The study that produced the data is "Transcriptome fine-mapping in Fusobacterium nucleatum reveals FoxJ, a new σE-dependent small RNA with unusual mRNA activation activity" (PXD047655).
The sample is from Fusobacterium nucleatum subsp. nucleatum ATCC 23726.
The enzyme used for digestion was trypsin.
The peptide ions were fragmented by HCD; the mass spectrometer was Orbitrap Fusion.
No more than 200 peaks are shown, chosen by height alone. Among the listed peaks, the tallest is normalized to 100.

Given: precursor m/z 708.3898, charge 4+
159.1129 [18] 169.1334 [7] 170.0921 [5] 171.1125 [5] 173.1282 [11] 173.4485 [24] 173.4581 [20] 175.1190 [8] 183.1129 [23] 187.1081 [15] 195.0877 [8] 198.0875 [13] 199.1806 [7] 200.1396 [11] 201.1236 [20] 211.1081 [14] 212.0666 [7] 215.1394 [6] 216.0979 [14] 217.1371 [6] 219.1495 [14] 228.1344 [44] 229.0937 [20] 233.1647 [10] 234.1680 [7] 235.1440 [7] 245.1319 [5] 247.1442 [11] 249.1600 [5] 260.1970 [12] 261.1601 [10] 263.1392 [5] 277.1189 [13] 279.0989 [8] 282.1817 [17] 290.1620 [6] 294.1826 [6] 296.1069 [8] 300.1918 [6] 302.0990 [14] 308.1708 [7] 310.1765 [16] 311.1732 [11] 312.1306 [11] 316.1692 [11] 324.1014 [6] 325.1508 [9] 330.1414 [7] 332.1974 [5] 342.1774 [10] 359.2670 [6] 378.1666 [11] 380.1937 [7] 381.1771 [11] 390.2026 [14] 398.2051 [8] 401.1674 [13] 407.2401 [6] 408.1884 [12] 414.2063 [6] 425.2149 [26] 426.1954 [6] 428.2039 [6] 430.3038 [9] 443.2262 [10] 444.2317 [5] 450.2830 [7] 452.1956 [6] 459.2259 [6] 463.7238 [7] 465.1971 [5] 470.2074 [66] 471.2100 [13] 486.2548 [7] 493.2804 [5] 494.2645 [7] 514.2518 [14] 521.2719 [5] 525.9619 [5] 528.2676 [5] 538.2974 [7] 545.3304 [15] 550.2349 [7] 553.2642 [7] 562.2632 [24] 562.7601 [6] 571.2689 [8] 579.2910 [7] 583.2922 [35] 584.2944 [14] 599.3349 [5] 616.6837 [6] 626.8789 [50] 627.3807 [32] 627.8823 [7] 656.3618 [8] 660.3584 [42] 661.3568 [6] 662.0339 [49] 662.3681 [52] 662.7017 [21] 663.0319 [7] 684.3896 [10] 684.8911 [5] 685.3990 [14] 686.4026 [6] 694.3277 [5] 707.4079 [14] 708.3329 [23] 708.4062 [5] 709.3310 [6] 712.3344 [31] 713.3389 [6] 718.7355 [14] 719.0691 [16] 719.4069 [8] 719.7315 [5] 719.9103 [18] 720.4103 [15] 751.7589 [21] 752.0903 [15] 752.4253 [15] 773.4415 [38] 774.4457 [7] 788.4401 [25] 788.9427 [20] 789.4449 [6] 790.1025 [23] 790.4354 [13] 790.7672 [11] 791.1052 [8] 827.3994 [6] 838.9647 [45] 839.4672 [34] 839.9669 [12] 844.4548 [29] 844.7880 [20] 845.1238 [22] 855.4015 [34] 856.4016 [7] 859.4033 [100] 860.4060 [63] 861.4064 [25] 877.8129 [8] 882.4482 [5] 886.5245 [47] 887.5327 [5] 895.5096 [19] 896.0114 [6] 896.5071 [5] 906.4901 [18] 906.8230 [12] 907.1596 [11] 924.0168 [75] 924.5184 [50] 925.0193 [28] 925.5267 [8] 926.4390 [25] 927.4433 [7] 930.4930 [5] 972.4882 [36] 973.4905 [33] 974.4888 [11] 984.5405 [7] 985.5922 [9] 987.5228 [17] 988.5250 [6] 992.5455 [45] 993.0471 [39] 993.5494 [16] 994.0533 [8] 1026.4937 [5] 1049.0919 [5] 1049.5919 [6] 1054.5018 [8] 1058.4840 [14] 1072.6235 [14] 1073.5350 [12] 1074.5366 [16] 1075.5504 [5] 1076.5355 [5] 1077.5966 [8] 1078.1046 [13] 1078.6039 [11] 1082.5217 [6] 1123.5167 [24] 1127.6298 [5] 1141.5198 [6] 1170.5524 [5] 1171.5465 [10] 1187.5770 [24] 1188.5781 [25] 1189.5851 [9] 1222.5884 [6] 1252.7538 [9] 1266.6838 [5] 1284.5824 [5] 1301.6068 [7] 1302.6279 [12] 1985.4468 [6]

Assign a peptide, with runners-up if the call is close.
ISVYDVGIHGITHADGLAVARPSGLVGR 99%

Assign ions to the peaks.
173.1282  a2
175.1190  y1
183.1129  b2-H2O
201.1236  b2
282.1817  b3-H2O
300.1918  b3
308.1708  internal GIH
378.1666  internal VYD
407.2401  internal VGIH
465.1971  internal SVYD
521.2719  b10++
525.9619  y16+++
626.8789  y13++
627.3807  y13++ M+1
627.8823  y13++ M+2
662.0339  y20+++
662.3681  y20+++ M+1
662.7017  y20+++ M+2
663.0319  y20+++ M+3
684.3896  y14++
684.8911  y14++ M+1
685.3990  y7
686.4026  y7 M+1
718.7355  y22+++
719.0691  y22+++ M+1
719.4069  y22+++ M+2
719.9103  y15++
720.4103  y15++ M+1
751.7589  y23+++
752.0903  y23+++ M+1
752.4253  y23+++ M+2
788.4401  y16++
788.9427  y16++ M+1
789.4449  y16++ M+2
790.1025  y24+++
790.4354  y24+++ M+1
790.7672  y24+++ M+2
791.1052  y24+++ M+3
838.9647  y17++
839.4672  y17++ M+1
839.9669  y17++ M+2
844.4548  y25+++
844.7880  y25+++ M+1
845.1238  y25+++ M+2
895.5096  y18++
896.0114  y18++ M+1
896.5071  y18++ M+2
906.4901  y27+++
906.8230  y27+++ M+1
907.1596  y27+++ M+2
924.0168  y19++
924.5184  y19++ M+1
925.0193  y19++ M+2
925.5267  y19++ M+3
992.5455  y20++
993.0471  y20++ M+1
993.5494  y20++ M+2
994.0533  y20++ M+3
1049.0919  y21++
1049.5919  y21++ M+1
1077.5966  y22++
1078.1046  y22++ M+1
1078.6039  y22++ M+2
1252.7538  y13
Another precursor seems to contribute: INNTIFEIC(cam)YK, charge 2, m/z 707.86; its peaks: b2 228.1344, y2 310.1765, b3 342.1774, b4 443.2262, y3 470.2074, y4 583.2922, y5 712.3344, y6 859.4033, y7 972.4882, y8 1073.5350, y9 1187.5770